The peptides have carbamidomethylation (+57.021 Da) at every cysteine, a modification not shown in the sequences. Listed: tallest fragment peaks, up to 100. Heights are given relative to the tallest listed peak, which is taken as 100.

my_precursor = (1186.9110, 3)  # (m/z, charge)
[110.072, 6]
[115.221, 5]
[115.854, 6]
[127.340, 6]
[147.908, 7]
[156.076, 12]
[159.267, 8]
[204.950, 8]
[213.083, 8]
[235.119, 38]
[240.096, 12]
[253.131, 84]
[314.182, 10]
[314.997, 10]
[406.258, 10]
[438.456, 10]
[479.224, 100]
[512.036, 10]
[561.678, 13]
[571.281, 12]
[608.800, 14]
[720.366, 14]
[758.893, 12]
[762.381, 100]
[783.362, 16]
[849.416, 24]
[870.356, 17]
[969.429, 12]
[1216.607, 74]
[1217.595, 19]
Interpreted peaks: immonium H at 110.072 | y1 at 156.076 | y2-H2O at 235.119 | b2-H2O at 240.096 | y2 at 253.131 | y4 at 479.224 | y12^2 at 608.800 | y7 at 762.381 | y8 at 849.416 | b7-H2O at 870.356 | b8-H2O at 969.429 | y12 at 1216.607
Peptide: EQVDEWTVETVEVVNSLQQQPQAASPSVPEPH isolated at M+1
P(correct): 0.60
Precursor neutral mass: 3557.711 Da (M+1 peak)

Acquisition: Biological source: Homo sapiens. The data were collected using HCD fragmentation.